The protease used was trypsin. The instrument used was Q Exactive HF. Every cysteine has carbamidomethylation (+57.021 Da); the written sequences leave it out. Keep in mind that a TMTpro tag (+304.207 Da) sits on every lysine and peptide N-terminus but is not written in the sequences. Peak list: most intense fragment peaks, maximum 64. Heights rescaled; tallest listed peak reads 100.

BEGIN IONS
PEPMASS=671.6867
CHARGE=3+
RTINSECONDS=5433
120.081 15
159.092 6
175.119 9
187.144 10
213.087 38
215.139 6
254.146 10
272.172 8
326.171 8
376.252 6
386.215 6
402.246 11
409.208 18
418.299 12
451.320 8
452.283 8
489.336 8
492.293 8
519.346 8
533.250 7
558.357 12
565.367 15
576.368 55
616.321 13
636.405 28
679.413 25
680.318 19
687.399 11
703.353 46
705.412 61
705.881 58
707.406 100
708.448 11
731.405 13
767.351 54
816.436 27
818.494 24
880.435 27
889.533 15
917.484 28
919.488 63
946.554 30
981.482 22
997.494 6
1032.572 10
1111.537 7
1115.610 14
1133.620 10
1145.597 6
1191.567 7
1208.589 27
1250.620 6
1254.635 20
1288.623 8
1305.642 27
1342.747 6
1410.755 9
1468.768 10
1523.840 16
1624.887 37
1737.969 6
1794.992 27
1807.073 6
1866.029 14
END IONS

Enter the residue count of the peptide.
It contains 15 residues.

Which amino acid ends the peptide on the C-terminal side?
R, arginine.

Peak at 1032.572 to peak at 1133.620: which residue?
For a gap of 101.048, the match is threonine (T), with residue mass 101.048.

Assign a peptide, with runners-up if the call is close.
LTGMPDLTLSFM(ox)NPR
Confidence: 99%

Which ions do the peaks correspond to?
707.406 = b4; 919.488 = b6; 576.368 = b3; 767.351 = y6; 703.353 = y6-CH4SO; 917.484 = y8-CH4SO; 880.435 = y7; 816.436 = y7-CH4SO; 679.413 = a4; 981.482 = y8; 680.318 = y5; 120.081 = imm(F); 1115.610 = b8-H2O; 616.321 = y5-CH4SO; 558.357 = b3-H2O; 418.299 = b1; 1133.620 = b8; 1032.572 = b7; 175.119 = y1; 272.172 = y2; 326.171 = internal-PDL; 519.346 = b2; 533.250 = y4; 386.215 = y3; 1145.597 = y10-CH4SO